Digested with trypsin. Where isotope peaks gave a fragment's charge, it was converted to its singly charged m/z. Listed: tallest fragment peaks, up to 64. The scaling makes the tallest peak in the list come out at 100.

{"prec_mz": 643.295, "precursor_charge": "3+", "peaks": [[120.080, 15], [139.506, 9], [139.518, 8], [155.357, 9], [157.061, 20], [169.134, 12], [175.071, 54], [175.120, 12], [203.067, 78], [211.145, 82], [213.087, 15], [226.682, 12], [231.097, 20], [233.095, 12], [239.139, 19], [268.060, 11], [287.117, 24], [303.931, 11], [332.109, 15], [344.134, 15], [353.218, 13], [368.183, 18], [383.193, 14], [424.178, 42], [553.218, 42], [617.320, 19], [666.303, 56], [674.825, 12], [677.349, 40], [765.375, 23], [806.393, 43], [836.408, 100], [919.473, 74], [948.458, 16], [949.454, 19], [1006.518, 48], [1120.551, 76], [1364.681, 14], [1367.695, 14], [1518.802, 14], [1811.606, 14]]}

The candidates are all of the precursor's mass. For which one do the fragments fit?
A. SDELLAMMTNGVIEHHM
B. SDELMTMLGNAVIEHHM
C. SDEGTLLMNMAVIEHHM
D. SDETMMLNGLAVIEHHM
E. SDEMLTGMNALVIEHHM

SDETMMLNGLAVIEHHM, listed as D. The matched b and y ions number 8 for A, 10 for B, 9 for C, 13 for D and 8 for E.

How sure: 0.99
Annotation: 287.117: y2; 424.178: y3; 553.218: y4; 666.303: y5; 765.375: y6; 383.193: y6 2+; 836.408: y7; 1006.518: y9; 1120.551: y10; 617.320: y11 2+; 1364.681: y12; 203.067: b2; 332.109: b3; 175.071: a2; 213.087: internal ET-H2O; 231.097: internal ET; 233.095: internal TM